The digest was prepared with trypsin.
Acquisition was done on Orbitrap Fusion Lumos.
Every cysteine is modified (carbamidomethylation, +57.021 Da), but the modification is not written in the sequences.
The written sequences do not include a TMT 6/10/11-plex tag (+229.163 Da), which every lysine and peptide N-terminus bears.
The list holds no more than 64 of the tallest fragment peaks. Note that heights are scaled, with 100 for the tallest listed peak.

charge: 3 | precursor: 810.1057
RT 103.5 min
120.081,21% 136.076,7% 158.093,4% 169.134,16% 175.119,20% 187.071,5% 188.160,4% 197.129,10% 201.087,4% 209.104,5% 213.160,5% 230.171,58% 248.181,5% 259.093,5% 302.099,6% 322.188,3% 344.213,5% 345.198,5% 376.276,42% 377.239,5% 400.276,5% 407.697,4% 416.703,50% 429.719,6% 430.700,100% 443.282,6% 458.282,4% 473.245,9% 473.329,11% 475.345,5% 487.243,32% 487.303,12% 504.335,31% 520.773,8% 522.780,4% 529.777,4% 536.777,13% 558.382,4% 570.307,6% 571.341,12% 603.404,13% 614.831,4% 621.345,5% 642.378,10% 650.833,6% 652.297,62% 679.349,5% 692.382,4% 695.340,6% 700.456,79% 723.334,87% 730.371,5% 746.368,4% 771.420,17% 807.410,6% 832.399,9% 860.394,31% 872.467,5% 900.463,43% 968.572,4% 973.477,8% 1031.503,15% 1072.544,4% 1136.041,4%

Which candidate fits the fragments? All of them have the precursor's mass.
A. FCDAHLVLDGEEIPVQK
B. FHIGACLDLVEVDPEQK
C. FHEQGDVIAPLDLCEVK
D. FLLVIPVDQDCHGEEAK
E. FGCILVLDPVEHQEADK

A; FCDAHLVLDGEEIPVQK. Matching b and y ions: 15 for A, 3 for B, 3 for C, 3 for D and 2 for E.

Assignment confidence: 99%
Interpreted peaks: 120.081 is immonium F | 169.134 is int PV-CO | 187.071 is int DA | 197.129 is int PV | 209.104 is int AH | 213.160 is int LV | 230.171 is whole tag | 259.093 is int EE | 302.099 is int DGE | 322.188 is int AHL | 376.276 is y1 | 377.239 is b1 | 430.700 is b5(2+) | 487.243 is b6(2+) | 504.335 is y2 | 536.777 is b7(2+) | 603.404 is y3 | 650.833 is b9(2+) | 652.297 is b3 | 679.349 is b10(2+) | 695.340 is a4 | 700.456 is y4 | 723.334 is b4 | 832.399 is a5 | 860.394 is b5 | 973.477 is b6 | 1072.544 is b7